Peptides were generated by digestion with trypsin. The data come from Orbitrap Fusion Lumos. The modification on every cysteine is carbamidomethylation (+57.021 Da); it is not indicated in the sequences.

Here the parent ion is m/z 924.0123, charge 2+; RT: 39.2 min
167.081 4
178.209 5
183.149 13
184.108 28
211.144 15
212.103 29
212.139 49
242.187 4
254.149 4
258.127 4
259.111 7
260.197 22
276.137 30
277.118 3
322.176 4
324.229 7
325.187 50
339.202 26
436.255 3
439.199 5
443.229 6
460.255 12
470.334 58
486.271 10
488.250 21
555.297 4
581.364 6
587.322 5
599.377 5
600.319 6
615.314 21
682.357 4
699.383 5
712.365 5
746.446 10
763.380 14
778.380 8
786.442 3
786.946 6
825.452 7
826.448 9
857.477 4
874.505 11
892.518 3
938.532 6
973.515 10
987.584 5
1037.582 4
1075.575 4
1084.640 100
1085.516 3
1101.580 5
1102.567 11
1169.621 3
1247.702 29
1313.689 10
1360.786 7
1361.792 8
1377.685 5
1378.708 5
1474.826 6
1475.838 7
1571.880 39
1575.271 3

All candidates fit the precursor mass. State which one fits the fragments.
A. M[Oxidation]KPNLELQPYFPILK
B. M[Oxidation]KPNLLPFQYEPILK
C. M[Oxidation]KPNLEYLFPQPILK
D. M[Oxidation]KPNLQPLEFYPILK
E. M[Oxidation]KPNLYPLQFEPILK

The answer is M[Oxidation]KPNLYPLQFEPILK, option E.

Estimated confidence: 99%
Identified fragments: y9+ 1084.640, y4+ 470.334, internal PNL 325.187, b2-CH4SO+ 212.139, y13+ 1571.880, b2+ 276.137, y10+ 1247.702, internal PN 212.103, internal PN-CO 184.108, internal PLQ 339.202, y2+ 260.197, internal PNLY 488.250, internal PLQFE 615.314, internal PL 211.144, b6+ 763.380, internal PL-CO 183.149, y7+ 874.505, internal PLQF 486.271, b11-CH4SO+ 1313.689, y6+ 746.446, b8+ 973.515, y11+ isotope 1361.792, internal PIL 324.229, y11+ 1360.786, b2-NH3+ 259.111, y12+ isotope 1475.838, y12+ 1474.826, b5+ 600.319, y5-H2O+ 581.364, y5+ 599.377, b11+ 1377.685, y8+ 987.584, b9+ 1101.580, internal PLQFEP 712.365, b6-CH4SO+ 699.383, y2-H2O+ 242.187, y7-NH3+ 857.477, b2-H2O+ 258.127, b9-CH4SO+ 1037.582, y13++ 786.442, internal FE 277.118